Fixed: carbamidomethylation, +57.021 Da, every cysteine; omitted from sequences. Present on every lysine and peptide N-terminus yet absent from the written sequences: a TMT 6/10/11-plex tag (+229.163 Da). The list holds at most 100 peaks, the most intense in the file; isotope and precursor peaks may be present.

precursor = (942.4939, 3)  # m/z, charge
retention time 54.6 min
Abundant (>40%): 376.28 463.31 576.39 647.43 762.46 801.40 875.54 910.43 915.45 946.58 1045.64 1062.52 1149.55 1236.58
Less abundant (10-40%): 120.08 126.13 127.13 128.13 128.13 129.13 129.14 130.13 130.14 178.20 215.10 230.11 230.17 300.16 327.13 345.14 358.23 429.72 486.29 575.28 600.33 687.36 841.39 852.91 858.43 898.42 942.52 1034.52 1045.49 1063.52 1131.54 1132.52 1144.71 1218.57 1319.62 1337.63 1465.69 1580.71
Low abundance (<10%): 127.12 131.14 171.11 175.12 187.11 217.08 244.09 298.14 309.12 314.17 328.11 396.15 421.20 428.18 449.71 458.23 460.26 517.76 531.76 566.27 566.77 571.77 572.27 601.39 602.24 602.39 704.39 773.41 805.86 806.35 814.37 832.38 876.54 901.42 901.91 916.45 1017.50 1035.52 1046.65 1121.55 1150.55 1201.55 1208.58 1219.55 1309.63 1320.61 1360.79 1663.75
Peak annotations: 463.31 [y2], 1062.52 [b8], 915.45 [b7], 1149.55 [b9], 762.46 [y5], 376.28 [y1], 647.43 [y4], 946.58 [y7], 1045.64 [y8], 576.39 [y3], 875.54 [y6], 801.40 [b5], 1236.58 [b10], 230.17 [cleaved tag], 1337.63 [b11], 1034.52 [a8], 130.13 [tag reporter], 120.08 [Imm-F], 126.13 [tag reporter], 128.13 [tag reporter], 600.33 [b3], 687.36 [b4], 858.43 [b6], 327.13 [int. TQD-H2O], 129.14 [tag reporter], 1580.71 [b13], 1218.57 [b10-H2O], 486.29 [b2], 1045.49 [b8-NH3], 1132.52 [b9-NH3], 898.42 [b7-NH3], 1319.62 [b11-H2O], 358.23 [b1], 130.14 [tag reporter], 128.13 [tag reporter], 127.13 [tag reporter], 1465.69 [b12], 1144.71 [y9], 1063.52 [b8 isotope], 1131.54 [b9-H2O], 345.14 [int. TQD], 300.16 [int. ALD], 230.11 [int. TQ], 129.13 [tag reporter], 127.12 [tag reporter], 1208.58 [a10], 1121.55 [a9], 1309.63 [a11], 1150.55 [b9 isotope], 1663.75 [b14-H2O], 1360.79 [y11], 131.14 [tag reporter], 217.08 [int. DT], 1219.55 [b10-NH3], 916.45 [b7 isotope], 773.41 [a5], 1046.65 [y8 isotope], 244.09 [int. QD], 1035.52 [a8 isotope], 171.11 [int. VA], 876.54 [y6 isotope]
Top candidate: QQNSNGGFSSTQDTVVALDALSK
Certainty: very strong, 99%
Chemical formula: C114[13C]8H199N31[15N]2O43 | Share of listed intensity explained: 81% | Order taken from the database: none

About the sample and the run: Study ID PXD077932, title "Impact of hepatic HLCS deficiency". Organism of origin: Mus musculus. Conditions of this sample: run type: fraction series; material: liver; genotype: Hlcs floxed; time: 24 h fasted; tmt mix: eGFP-injected control and iCre-injected Hlcs liver knockout; fraction: 2. Proteolysis was carried out with trypsin. Measured on Orbitrap Fusion Lumos (HCD).